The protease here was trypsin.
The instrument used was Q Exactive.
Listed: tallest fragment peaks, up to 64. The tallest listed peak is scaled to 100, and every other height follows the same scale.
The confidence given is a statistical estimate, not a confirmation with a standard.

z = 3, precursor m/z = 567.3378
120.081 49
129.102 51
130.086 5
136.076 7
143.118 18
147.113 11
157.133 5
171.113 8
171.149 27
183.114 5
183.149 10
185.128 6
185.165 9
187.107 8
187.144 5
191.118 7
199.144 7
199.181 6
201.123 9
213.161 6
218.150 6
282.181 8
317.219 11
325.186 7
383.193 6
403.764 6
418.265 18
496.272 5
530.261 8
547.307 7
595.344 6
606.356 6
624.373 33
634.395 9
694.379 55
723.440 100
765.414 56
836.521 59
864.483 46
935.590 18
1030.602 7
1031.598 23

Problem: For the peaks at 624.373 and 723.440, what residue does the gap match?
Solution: For a gap of 99.067, the match is valine (V), with residue mass 99.068.

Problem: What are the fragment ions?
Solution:
147.113  y1
218.150  y2
317.219  y3
418.265  y4
547.307  y5
694.379  y6
765.414  y7
864.483  y8
624.373  b6
723.440  b7
836.521  b8
935.590  b9
129.102  y1-H2O
130.086  y1-NH3
201.123  y2-NH3
606.356  b6-H2O
143.118  int. LG-CO
171.113  int. LG
185.165  int. VI-CO
213.161  int. VI
595.344  int. PLLGDV
120.081  Imm-F

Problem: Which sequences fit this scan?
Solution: KPLLGDVIVAFETVAK (99%)